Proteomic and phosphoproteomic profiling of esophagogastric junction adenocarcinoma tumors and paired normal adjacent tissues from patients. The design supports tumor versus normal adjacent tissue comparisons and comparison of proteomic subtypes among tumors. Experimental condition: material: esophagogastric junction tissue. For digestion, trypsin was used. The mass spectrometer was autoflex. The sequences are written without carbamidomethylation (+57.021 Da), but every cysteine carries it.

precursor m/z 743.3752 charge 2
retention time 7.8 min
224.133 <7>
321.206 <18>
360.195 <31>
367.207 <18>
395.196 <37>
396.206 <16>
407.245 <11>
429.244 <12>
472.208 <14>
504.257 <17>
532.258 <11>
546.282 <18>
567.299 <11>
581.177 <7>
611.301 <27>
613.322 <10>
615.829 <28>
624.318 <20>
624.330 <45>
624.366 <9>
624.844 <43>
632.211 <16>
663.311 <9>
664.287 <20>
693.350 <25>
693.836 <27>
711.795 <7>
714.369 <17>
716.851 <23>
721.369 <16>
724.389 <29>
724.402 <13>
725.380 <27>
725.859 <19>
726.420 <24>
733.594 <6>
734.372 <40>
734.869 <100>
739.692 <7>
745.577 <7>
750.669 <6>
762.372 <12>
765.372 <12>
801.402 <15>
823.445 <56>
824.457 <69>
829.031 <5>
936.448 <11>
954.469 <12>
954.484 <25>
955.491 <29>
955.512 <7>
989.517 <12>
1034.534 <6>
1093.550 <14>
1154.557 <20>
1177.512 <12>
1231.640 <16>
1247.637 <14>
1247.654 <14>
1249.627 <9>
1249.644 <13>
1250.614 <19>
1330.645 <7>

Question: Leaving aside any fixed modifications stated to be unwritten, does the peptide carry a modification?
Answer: No reportable modification.

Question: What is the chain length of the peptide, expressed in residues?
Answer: 13 amino acid residues.

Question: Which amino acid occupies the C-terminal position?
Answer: The residue is arginine (R).

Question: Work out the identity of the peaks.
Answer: 360.195: y3, 532.258: b5, 546.282: y9++, 611.301: y5, 624.330: y11++, 663.311: b6, 724.389: y6, 734.372: parent-H2O++, 734.869: parent-NH3++, 762.372: b7, 823.445: y7, 954.484: y8, 955.491: y8 M+1, 989.517: b9, 1247.637: y11

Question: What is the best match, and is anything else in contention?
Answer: THGVHMVLNHQGR, confident

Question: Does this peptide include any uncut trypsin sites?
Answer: No missed cleavages.

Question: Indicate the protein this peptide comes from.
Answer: Epithelial splicing regulatory protein 1 (ESRP1, Q6NXG1), residues 474 to 486.

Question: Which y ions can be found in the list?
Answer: y3, y5, y6, y7, y8, y9 and y11.